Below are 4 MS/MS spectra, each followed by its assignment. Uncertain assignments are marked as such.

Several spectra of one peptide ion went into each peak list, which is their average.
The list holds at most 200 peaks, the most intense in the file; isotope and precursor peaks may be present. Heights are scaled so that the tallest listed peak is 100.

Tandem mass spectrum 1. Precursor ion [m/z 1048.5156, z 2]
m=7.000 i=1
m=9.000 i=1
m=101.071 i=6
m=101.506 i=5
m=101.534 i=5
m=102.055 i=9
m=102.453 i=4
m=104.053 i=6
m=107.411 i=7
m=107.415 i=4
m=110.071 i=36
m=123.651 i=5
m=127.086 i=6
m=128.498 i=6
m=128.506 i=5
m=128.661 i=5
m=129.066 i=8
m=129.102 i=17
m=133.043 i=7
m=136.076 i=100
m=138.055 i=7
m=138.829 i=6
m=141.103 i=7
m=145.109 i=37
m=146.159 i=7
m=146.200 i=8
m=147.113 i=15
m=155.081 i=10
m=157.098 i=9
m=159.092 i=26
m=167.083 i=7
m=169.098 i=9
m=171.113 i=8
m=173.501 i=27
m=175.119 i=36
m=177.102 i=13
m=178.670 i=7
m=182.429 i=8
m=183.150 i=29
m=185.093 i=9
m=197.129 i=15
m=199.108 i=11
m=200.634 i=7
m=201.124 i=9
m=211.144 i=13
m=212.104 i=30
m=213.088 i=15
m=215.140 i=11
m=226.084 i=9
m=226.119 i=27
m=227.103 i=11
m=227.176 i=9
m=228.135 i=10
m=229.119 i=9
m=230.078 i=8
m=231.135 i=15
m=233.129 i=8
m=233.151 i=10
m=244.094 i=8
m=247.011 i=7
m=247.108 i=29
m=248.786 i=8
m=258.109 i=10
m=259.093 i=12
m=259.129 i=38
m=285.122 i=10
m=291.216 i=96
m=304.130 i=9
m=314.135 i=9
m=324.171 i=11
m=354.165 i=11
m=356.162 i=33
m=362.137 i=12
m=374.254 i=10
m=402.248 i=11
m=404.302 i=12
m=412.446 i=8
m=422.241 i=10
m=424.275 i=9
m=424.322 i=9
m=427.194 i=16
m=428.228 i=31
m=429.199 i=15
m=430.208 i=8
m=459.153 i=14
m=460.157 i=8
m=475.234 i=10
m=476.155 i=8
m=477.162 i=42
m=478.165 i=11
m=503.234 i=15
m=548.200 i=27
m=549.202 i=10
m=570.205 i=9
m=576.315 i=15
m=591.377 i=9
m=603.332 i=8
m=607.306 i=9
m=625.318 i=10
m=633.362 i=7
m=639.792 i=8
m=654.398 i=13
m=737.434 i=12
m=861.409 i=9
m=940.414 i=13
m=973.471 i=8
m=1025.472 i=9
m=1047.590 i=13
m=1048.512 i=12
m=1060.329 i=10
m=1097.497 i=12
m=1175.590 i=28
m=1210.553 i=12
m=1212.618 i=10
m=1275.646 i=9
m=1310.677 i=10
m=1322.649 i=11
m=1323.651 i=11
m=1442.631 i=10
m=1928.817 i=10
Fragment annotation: 175.119 -> y1 +R; 861.409 -> y8; 1210.553 -> y10 +W(ox)F; 1442.631 -> y12 +TM; 428.228 -> b3 +(itraq4)-GPE; 654.398 -> b5 +LL; 737.434 -> b6-18; 1048.512 -> precursor(2+); 102.055 -> imm E; 104.053 -> imm M; 159.092 -> imm W; 145.109 -> whole tag
Call: (itraq4)-GPELLTMW(ox)FGESEANVR, more likely than not / (itraq4)-GPELLTM(ox)WFGESEANVR, less likely
The doubt is over which residue is modified.
Source protein: Putative cell division cycle ATPase (PF07_0047, P46468)

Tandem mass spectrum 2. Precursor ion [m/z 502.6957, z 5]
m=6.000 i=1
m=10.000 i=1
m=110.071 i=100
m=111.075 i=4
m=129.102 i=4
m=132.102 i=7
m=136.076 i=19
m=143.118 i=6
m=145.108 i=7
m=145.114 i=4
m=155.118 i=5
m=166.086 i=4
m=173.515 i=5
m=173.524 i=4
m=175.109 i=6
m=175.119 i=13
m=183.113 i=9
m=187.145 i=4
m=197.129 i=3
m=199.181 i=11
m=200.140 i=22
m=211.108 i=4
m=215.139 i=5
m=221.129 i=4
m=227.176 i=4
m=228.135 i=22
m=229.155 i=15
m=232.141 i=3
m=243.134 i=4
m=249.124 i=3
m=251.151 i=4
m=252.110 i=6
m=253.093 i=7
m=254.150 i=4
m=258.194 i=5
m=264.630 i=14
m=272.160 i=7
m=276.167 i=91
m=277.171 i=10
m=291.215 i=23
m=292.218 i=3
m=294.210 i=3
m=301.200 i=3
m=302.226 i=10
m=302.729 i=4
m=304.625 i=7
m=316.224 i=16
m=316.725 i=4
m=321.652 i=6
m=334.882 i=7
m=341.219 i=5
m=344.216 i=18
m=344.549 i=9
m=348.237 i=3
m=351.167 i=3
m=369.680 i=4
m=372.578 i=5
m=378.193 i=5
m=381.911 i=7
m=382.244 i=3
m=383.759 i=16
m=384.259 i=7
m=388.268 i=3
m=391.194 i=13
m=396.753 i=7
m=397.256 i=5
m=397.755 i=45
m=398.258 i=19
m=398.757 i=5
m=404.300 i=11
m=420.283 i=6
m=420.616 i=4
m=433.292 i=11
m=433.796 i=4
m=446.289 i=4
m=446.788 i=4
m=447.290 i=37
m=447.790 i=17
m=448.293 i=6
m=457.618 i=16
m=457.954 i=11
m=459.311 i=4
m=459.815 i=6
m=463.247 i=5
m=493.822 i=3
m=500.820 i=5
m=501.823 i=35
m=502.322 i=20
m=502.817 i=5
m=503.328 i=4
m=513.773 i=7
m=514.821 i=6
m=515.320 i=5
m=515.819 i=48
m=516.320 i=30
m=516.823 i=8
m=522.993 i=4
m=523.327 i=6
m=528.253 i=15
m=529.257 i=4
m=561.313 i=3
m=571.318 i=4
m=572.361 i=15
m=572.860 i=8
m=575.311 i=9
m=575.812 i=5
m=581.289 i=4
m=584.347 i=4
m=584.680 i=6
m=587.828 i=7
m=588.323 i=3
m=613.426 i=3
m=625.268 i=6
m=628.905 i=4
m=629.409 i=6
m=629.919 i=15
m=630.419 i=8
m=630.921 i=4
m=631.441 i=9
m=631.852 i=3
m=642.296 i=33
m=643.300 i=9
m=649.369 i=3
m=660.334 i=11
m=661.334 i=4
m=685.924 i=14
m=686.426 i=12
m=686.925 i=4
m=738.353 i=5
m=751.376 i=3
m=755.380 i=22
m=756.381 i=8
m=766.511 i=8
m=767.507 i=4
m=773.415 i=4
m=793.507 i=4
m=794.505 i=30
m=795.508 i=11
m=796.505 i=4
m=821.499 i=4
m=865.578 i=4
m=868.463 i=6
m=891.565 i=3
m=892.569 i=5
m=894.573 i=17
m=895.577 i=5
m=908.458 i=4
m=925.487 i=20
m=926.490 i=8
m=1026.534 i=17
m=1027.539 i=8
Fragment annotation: 175.119 -> y1 +R; 276.167 -> y2 +T; 391.194 -> y3 +D; 528.253 -> y4 +H; 264.630 -> y4(2+); 642.296 -> y5 +N; 321.652 -> y5(2+); 755.380 -> y6 +L; 378.193 -> y6(2+); 868.463 -> y7 +L; 925.487 -> y8 +G; 463.247 -> y8(2+); 1026.534 -> y9 +T; 513.773 -> y9(2+); 631.441 -> b3 +(itraq4)-K(itraq4)TL; 316.224 -> b3(2+); 794.505 -> b4 +Y; 397.755 -> b4(2+); 447.290 -> b5(2+) +V; 515.819 -> b6(2+) +H; 344.216 -> b6(3+); 572.361 -> b7(2+) +L; 381.911 -> b7(3+); 628.905 -> b8(2+) +L; 685.924 -> b9(2+) +N; 457.618 -> b9(3+); 821.499 -> b12(2+) +LTG; 625.268 -> y5-17; 738.353 -> y6-17; 369.680 -> y6-17(2+); 908.458 -> y8-17; 561.313 -> y10-18(2+); 613.426 -> b3-18; 766.511 -> a4; 187.145 -> int TL-28; 197.129 -> int TL-18; 199.181 -> int LL-28; 200.140 -> int LN-28; 215.139 -> int TL; 227.176 -> int LL; 228.135 -> int LN; 251.151 -> int HL; 252.110 -> int NH; 253.093 -> int HD; 254.150 -> int LTG-18; 272.160 -> int LTG; 341.219 -> int LLN; 110.071 -> imm H; 136.076 -> imm Y; 145.108 -> whole tag; 111.075 -> imm H iso1; 277.171 -> y2 iso1; 316.725 -> b3(2+) iso1; 344.549 -> b6(3+) iso1; 382.244 -> b7(3+) iso1; 398.258 -> b4(2+) iso1; 398.757 -> b4(2+) iso2; 447.790 -> b5(2+) iso1; 448.293 -> b5(2+) iso2; 457.954 -> b9(3+) iso1; 516.320 -> b6(2+) iso1; 516.823 -> b6(2+) iso2; 529.257 -> y4 iso1; 572.860 -> b7(2+) iso1; 629.409 -> b8(2+) iso1; 643.300 -> y5 iso1; 686.426 -> b9(2+) iso1; 686.925 -> b9(2+) iso2; 756.381 -> y6 iso1; 767.507 -> a4 iso1; 795.508 -> b4 iso1; 796.505 -> b4 iso2; 926.490 -> y8 iso1; 1027.539 -> y9 iso1
Call: (itraq4)-K(itraq4)TLYVHLLNLTGLLNHDTR, almost certain
Share of listed intensity explained: 68%

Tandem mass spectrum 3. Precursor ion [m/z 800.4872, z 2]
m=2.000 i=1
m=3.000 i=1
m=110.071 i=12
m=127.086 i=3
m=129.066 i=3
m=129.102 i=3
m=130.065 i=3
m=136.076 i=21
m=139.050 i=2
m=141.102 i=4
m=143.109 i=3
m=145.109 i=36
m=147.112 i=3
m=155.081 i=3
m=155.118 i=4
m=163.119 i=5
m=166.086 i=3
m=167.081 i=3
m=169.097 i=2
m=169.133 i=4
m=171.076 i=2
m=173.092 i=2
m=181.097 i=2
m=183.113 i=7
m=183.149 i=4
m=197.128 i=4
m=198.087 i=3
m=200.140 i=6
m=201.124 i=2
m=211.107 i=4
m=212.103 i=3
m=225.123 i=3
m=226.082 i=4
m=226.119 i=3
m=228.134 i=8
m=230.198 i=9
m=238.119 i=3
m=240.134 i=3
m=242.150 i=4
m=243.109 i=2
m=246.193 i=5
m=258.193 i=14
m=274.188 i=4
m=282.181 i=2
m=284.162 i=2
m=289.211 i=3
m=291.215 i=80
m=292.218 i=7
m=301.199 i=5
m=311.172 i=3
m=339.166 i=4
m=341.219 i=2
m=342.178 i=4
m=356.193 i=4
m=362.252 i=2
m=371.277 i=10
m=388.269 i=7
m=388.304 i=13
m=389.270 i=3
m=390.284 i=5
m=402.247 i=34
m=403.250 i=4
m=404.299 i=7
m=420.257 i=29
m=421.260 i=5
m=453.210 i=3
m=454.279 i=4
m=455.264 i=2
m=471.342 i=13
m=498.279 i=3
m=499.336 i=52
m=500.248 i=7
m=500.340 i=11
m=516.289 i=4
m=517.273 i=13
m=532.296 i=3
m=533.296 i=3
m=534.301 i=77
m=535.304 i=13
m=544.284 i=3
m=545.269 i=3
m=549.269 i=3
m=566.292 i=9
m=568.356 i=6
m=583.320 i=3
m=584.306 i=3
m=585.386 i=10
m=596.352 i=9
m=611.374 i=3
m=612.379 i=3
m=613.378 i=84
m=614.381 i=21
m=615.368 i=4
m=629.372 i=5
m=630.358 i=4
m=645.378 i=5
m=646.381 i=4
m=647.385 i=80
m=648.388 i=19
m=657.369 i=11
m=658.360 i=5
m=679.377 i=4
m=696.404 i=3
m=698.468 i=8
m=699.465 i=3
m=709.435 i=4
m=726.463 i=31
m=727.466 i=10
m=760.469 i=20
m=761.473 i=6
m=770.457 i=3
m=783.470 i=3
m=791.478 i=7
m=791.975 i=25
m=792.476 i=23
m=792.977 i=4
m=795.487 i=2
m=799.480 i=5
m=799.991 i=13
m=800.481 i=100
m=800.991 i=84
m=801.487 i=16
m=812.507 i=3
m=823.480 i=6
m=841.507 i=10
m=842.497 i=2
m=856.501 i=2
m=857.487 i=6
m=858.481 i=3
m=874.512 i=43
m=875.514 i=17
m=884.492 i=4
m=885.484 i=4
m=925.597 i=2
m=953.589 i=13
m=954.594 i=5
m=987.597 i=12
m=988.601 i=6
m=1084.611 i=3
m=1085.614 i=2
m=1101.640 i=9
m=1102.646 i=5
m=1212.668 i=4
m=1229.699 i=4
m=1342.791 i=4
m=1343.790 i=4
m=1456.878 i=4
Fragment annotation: 291.215 -> y1 +K(itraq4); 420.257 -> y2 +E; 534.301 -> y3 +N; 647.385 -> y4 +L; 760.469 -> y5 +I; 874.512 -> y6 +N; 987.597 -> y7 +I; 1101.640 -> y8 +N; 1229.699 -> y9 +Q; 1342.791 -> y10 +L; 258.193 -> b1 +(itraq4)-L; 371.277 -> b2 +L; 499.336 -> b3 +Q; 613.378 -> b4 +N; 726.463 -> b5 +I; 953.589 -> b7 +NI; 274.188 -> y1-17; 402.247 -> y2-18; 516.289 -> y3-18; 517.273 -> y3-17; 629.372 -> y4-18; 630.358 -> y4-17; 856.501 -> y6-18; 857.487 -> y6-17; 1084.611 -> y8-17; 1212.668 -> y9-17; 596.352 -> b4-17; 709.435 -> b5-17; 823.480 -> b6-17; 230.198 -> a1; 471.342 -> a3; 585.386 -> a4; 698.468 -> a5; 925.597 -> a7; 791.478 -> precursor-18(2+); 791.975 -> precursor-17(2+); 800.481 -> precursor(2+); 200.140 -> int NI-28; 228.134 -> int NI; 242.150 -> int LQ; 243.109 -> int QN; 341.219 -> int INI; 342.178 -> int NIN; 356.193 -> int LQN; 455.264 -> int NINI; 145.109 -> whole tag; 292.218 -> y1 iso1; 403.250 -> y2-18 iso1; 421.260 -> y2 iso1; 500.340 -> b3 iso1; 535.304 -> y3 iso1; 614.381 -> b4 iso1; 648.388 -> y4 iso1; 699.465 -> a5 iso1; 727.466 -> b5 iso1; 761.473 -> y5 iso1; 792.476 -> precursor-17(2+) iso1; 792.977 -> precursor-17(2+) iso2; 800.991 -> precursor(2+) iso1; 801.487 -> precursor(2+) iso2; 858.481 -> y6-17 iso1; 875.514 -> y6 iso1; 954.594 -> b7 iso1; 988.601 -> y7 iso1; 1085.614 -> y8-17 iso1; 1102.646 -> y8 iso1; 1343.790 -> y10 iso1
Call: (itraq4)-LLQNINILNEK(itraq4), almost certain
Share of listed intensity explained: 77%

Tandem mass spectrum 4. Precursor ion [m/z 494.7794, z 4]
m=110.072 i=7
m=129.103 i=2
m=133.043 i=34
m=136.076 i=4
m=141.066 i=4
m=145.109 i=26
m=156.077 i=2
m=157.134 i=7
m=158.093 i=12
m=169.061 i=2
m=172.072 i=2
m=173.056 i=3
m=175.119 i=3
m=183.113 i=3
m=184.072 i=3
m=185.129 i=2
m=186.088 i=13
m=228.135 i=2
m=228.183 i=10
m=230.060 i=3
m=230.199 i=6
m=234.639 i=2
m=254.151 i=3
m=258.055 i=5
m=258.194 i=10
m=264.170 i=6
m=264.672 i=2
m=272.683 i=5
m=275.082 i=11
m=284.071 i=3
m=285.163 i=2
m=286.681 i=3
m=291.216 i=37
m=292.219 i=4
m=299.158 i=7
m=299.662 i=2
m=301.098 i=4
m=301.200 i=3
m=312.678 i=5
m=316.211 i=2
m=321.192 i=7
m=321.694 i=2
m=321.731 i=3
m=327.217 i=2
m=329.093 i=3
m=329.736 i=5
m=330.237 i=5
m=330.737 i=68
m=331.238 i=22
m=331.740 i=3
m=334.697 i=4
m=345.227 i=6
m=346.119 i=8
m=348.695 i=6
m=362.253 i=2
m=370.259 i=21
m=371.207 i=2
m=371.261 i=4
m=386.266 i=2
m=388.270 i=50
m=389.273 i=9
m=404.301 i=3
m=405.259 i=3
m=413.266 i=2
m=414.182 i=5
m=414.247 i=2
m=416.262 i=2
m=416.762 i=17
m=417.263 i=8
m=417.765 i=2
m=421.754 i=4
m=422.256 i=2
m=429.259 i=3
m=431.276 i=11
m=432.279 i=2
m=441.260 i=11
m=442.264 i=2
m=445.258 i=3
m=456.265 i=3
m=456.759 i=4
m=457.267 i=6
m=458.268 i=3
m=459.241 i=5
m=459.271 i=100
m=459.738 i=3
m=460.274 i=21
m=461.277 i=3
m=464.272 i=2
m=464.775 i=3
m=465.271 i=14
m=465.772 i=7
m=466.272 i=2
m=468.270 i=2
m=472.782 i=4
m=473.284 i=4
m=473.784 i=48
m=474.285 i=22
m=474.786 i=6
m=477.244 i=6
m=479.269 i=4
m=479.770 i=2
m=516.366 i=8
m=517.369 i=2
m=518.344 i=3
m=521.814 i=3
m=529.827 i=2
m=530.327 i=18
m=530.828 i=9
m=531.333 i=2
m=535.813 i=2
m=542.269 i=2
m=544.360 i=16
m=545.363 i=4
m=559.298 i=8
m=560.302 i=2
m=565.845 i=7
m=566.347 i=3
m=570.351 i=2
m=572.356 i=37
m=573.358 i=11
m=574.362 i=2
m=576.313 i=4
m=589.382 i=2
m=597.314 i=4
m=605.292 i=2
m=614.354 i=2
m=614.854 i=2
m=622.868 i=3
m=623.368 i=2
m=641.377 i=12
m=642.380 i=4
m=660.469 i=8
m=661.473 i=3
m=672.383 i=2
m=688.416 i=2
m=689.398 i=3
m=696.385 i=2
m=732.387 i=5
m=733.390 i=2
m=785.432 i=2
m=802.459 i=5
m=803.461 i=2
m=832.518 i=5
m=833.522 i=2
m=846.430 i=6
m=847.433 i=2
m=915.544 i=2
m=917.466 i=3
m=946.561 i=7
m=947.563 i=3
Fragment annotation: 291.216 -> y1 +K(itraq4); 388.270 -> y2 +P; 660.469 -> y3 +K(itraq4); 330.737 -> y3(2+); 832.518 -> y5 +GD; 416.762 -> y5(2+); 946.561 -> y6 +N; 473.784 -> y6(2+); 530.327 -> y7(2+) +I; 565.845 -> y8(2+) +A; 622.868 -> y9(2+) +N; 258.194 -> b1 +(itraq4)-I; 345.227 -> b2 +S; 459.271 -> b3 +N; 572.356 -> b4 +I; 732.387 -> b5 +C(cam); 846.430 -> b6 +N; 917.466 -> b7 +A; 370.259 -> y2-18; 464.775 -> y6-18(2+); 465.271 -> y6-17(2+); 521.814 -> y7-17(2+); 614.354 -> y9-17(2+); 327.217 -> b2-18; 441.260 -> b3-18; 230.199 -> a1; 431.276 -> a3; 544.360 -> a4; 157.134 -> int AI-28; 158.093 -> int NA-28; 172.072 -> int NG; 173.056 -> int GD; 185.129 -> int AI; 186.088 -> int NA; 228.135 -> int NI; 275.082 -> int C(cam)N; 346.119 -> int C(cam)NA; 445.258 -> int GDK(itraq4); 559.298 -> int NGDK(itraq4); 133.043 -> imm C(cam); 145.109 -> whole tag; 292.219 -> y1 iso1; 331.238 -> y3(2+) iso1; 331.740 -> y3(2+) iso2; 371.261 -> y2-18 iso1; 389.273 -> y2 iso1; 417.263 -> y5(2+) iso1; 417.765 -> y5(2+) iso2; 432.279 -> a3 iso1; 442.264 -> b3-18 iso1; 460.274 -> b3 iso1; 461.277 -> b3 iso2; 465.772 -> y6-17(2+) iso1; 466.272 -> y6-17(2+) iso2; 474.285 -> y6(2+) iso1; 474.786 -> y6(2+) iso2; 530.828 -> y7(2+) iso1; 531.333 -> y7(2+) iso2; 545.363 -> a4 iso1; 560.302 -> int NGDK(itraq4) iso1; 566.347 -> y8(2+) iso1; 573.358 -> b4 iso1; 574.362 -> b4 iso2; 614.854 -> y9-17(2+) iso1; 623.368 -> y9(2+) iso1; 661.473 -> y3 iso1; 733.390 -> b5 iso1; 833.522 -> y5 iso1; 847.433 -> b6 iso1; 947.563 -> y6 iso1
Call: (itraq4)-ISNIC(cam)NAINGDK(itraq4)PK(itraq4), almost certain
Share of listed intensity explained: 74%

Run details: The biological material was derived from Plasmodium falciparum. The spectra were recorded with HCD fragmentation.